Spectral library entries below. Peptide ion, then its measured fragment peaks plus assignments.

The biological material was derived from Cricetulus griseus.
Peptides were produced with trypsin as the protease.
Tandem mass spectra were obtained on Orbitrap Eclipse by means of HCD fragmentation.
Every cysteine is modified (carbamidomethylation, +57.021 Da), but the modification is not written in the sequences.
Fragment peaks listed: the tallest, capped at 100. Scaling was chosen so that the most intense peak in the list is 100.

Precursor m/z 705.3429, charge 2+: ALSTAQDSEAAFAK
<147.1124, 14>[y1] <157.1331, 100>[a2] <157.1490, 6> <161.0917, 10>[int. ST-28] <171.0761, 15>[int. ST-18]
<173.0910, 7>[int. TA] <178.0641, 10> <183.0764, 4> <185.1281, 71>[b2] <189.0868, 11>[int. ST]
<191.1180, 11>[int. AF-28] <200.1033, 9>[int. AQ] <201.1238, 6>[y2-17] <218.1494, 19>[y2] <219.1121, 14>[int. AF]
<231.0566, 5> <241.0810, 7> <242.1136, 12>[int. STA-18] <254.1502, 15>[b3-18] <256.1640, 4>
<260.1214, 4>[int. STA] <272.1637, 18>[b3] <277.1510, 4> <289.0956, 12> <290.1500, 11>[int. AAF]
<301.1874, 22> <313.1488, 5> <314.0956, 4> <323.2081, 11> <331.1626, 6>
<337.1875, 10> <355.1979, 16>[b4-18] <365.2191, 25>[y3] <408.2245, 10> <426.2350, 7>[b5-18]
<427.2323, 4> <436.2549, 13>[y4] <444.2456, 5>[b5] <456.2296, 5> <474.1862, 6>
<474.7228, 8>[y9-18^2+] <475.2321, 4> <483.7260, 5>[y9^2+] <501.7399, 4> <507.2915, 15>[y5]
<510.7321, 5>[y10-17^2+] <518.2585, 4> <519.2487, 5>[y10^2+] <521.7466, 5> <568.8019, 7>
<569.3047, 21> <569.7917, 7> <586.7620, 5> <595.2788, 10> <620.3444, 7>
<620.8575, 9> <623.3859, 25> <636.3371, 9>[y6] <663.3171, 5> <670.8585, 10>
<673.2886, 4> <674.8182, 4> <687.3369, 10>[b7] <696.3038, 7> <696.8318, 4>[p-17^2+]
<723.3618, 34>[y7] <735.3775, 7> <739.8516, 5> <748.8611, 14> <752.4210, 4>
<792.3530, 7> <799.8937, 7> <803.3361, 4> <838.3937, 61>[y8] <846.3732, 9>
<850.4344, 5> <857.4088, 9> <861.3484, 4> <914.9245, 11> <921.4016, 9>
<948.4414, 9>[y9-18] <949.4254, 25>[y9-17] <966.4498, 60>[y9] <979.4449, 9> <1034.9561, 4>
<1037.4867, 70>[y10] <1040.5303, 5> <1042.4901, 25> <1043.9473, 4> <1044.4684, 4>
<1050.4352, 9> <1121.4755, 18> <1122.4639, 6> <1137.6090, 6> <1138.5250, 36>[y11]
<1151.9991, 4> <1189.5397, 7> <1207.5684, 6>[y12-18] <1225.5645, 57>[y12] <1289.6016, 5>
Confidence: 0.90

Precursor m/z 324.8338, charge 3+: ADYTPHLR
<110.0710, 33>[imm. H] <115.0865, 9> <120.0807, 18> <126.8872, 4> <129.1022, 38>
<130.0864, 9> <136.0754, 49>[imm. Y] <138.0667, 5> <141.0655, 40> <147.1127, 18>
<155.0800, 5> <157.0974, 20> <157.1331, 51> <159.0765, 21>[a2] <159.0913, 5>
<166.0613, 5> <167.0929, 10> <171.1492, 8> <175.1189, 40>[y1] <183.1136, 6>
<185.1277, 7> <187.0716, 10>[b2] <187.1447, 10> <192.1023, 17> <195.0884, 15>
<211.1187, 6> <213.1356, 23>[y3^2+] <215.1386, 5> <217.1354, 5> <221.1017, 6>
<223.1566, 4> <230.1494, 4> <235.1187, 8> <237.1234, 23> <237.4893, 4>
<239.1139, 29> <246.6442, 44> <248.1608, 15> <251.1024, 54> <251.1515, 6>
<261.6606, 60>[y4^2+] <279.0976, 19> <288.2042, 15>[y2] <290.1661, 5> <292.7009, 4>
<303.1808, 14>[y5-18^2+] <306.1580, 24> <306.8412, 4> <312.1838, 19>[y5^2+] <317.1784, 8>
<343.1744, 42> <352.1989, 6> <367.6766, 4> <377.1805, 5> <385.1993, 4>[y6-17^2+]
<393.6977, 32> <395.2279, 8> <401.2878, 5> <421.7228, 4> <425.2644, 16>[y3]
<435.2035, 16> <442.2244, 5>[y7-18^2+] <450.2455, 8> <451.2628, 12> <485.2499, 7>
<492.2819, 26> <505.2882, 5>[y4-17] <522.3143, 100>[y4] <548.2850, 55> <549.2986, 85>
<623.3622, 23>[y5] <685.3447, 10>
Confidence: 0.99

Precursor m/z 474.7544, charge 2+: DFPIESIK
<101.0712, 5> <104.0529, 16> <110.0709, 6> <116.9083, 5> <120.0806, 44>[imm. F]
<129.1025, 21>[y1-18] <130.0862, 9>[y1-17] <132.1019, 15> <136.0754, 28> <143.1173, 6>
<147.1126, 23>[y1] <157.1334, 27> <169.1333, 29> <175.0868, 12> <175.1185, 14>
<183.1483, 11> <185.1278, 7> <199.1796, 14> <201.1229, 12> <211.1445, 12>
<213.0862, 8> <217.0985, 7> <217.1366, 33> <233.1280, 7> <235.1075, 100>[a2]
<245.1328, 19> <262.6702, 5> <263.1020, 8>[b2] <340.1886, 8>[int. PIE] <343.7072, 78>[y6^2+]
<347.2299, 6>[y3] <370.2261, 26> <409.2078, 7> <414.5418, 8> <420.5417, 12>
<420.8793, 8> <427.2147, 7> <466.7331, 5> <482.8193, 5> <524.3342, 6>
<532.8094, 12> <533.3224, 8> <546.8505, 9> <581.7866, 10> <589.3560, 17>[y5]
<590.3522, 7> <620.3809, 20> <639.3649, 6> <686.4083, 74>[y6] <717.3830, 15>
<734.3978, 5> <738.4251, 5> <739.4399, 27> <770.4000, 10> <916.2457, 5>
<917.5101, 5> <951.5306, 15>
Confidence: 0.90

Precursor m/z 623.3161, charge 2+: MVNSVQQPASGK
<130.0860, 14>[y1-17] <136.0620, 12> <144.4535, 6> <147.1126, 24>[y1] <158.0994, 19>
<171.8845, 6> <175.1186, 14> <201.1228, 9> <202.0827, 14>[int. NS] <203.1207, 100>[a2]
<204.1342, 18>[y2] <216.0980, 10>[int. ASG] <229.1191, 8> <231.1156, 39>[b2] <232.0741, 9>
<257.1269, 8> <283.1412, 7>[int. VNS-18] <291.1654, 13>[y3] <301.1500, 10>[int. VNS] <301.1869, 32>
<330.1682, 9> <345.1581, 10>[b3] <382.2065, 9> <414.1798, 17>[b4-18] <423.7191, 6>
<432.1851, 9> <458.7374, 7> <459.2567, 69>[y5] <503.2419, 15> <509.2632, 17>
<509.7572, 7> <513.2506, 8>[b5-18] <513.7787, 7> <557.2783, 10> <558.3298, 8>
<559.3029, 9> <570.2920, 14>[y6-17] <574.2538, 8> <576.2764, 8> <584.2847, 8>
<587.3127, 15>[y6] <601.3055, 9> <605.7930, 8> <614.2955, 24> <631.3333, 15>
<634.8412, 9> <686.3212, 8> <697.3583, 9>[y7-18] <698.3495, 31>[y7-17] <715.3717, 35>[y7]
<746.3604, 20> <756.3690, 10> <760.7383, 8> <775.3840, 40> <814.4274, 19>
<815.3774, 8> <820.8882, 11> <845.4217, 9> <846.4307, 10> <861.4208, 7>
<901.4763, 30>[y9] <944.4092, 25> <998.4889, 19>[y10-17] <999.4727, 8> <1015.5147, 56>[y10]
Confidence: 0.99

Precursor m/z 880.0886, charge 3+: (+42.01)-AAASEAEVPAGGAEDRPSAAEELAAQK
<185.0918, 17>[b2] <201.0862, 2>[int. EA] <212.1025, 3> <217.0803, 2>[int. SE] <228.1322, 3>[a3]
<249.1609, 1> <256.1284, 24>[b3] <257.1607, 2>[y2-18] <258.1441, 3>[y2-17] <270.1073, 1>[int. ASE-18]
<275.1708, 4>[y2] <288.1183, 4>[int. ASE] <315.1661, 2>[a4] <325.1502, 12>[b4-18] <330.1277, 2>[int. EAE]
<332.2454, 1> <341.1443, 1> <343.1601, 6>[b4] <346.2075, 5>[y3] <399.1465, 1>
<417.1600, 5>[int. SEAE] <417.2448, 4>[y4] <454.1919, 21>[b5-18] <470.1829, 2> <472.2013, 7>[b5]
<498.2230, 1> <516.2297, 1> <530.3299, 1>[y5] <543.2389, 16>[b6] <559.2362, 2>
<623.6439, 1> <635.8442, 2>[y12^2+] <654.2790, 1>[b7-18] <658.3013, 1> <659.3651, 1>[y6]
<669.8012, 3> <670.2980, 3> <672.2836, 8>[b7] <674.2804, 1> <695.3127, 2>
<726.3477, 1> <726.8397, 4> <762.3574, 3> <797.3793, 3> <822.4072, 2>
<831.4053, 2> <850.9102, 4> <861.3881, 2> <861.9071, 2> <871.4165, 3>
<874.7276, 2> <885.9214, 2> <886.4301, 2> <925.4490, 2>[y19-18^2+] <925.9528, 4>[y19-17^2+]
<934.4587, 47>[y19^2+] <934.9591, 100>[y19^2+ 13C] <952.4579, 3> <983.9908, 8>[y20^2+] <984.4947, 26>
<1040.0106, 3>[y21-17^2+] <1048.5206, 8>[y21^2+] <1049.0135, 21> <1049.9965, 7> <1076.0098, 1>
<1084.0537, 6> <1084.5343, 24> <1085.0219, 15> <1085.5093, 5> <1115.5892, 1>
<1140.0618, 1> <1148.5657, 2>[y23^2+] <1149.0446, 8> <1192.0674, 3>[y24^2+] <1192.5679, 11>
<1204.6119, 1> <1228.5677, 2> <1245.5746, 2> <1270.6698, 2>[y12] <1271.6842, 2>[y12 13C]
<1339.5997, 2> <1451.6846, 2> <1522.6984, 2> <1593.7439, 2>
Confidence: 0.99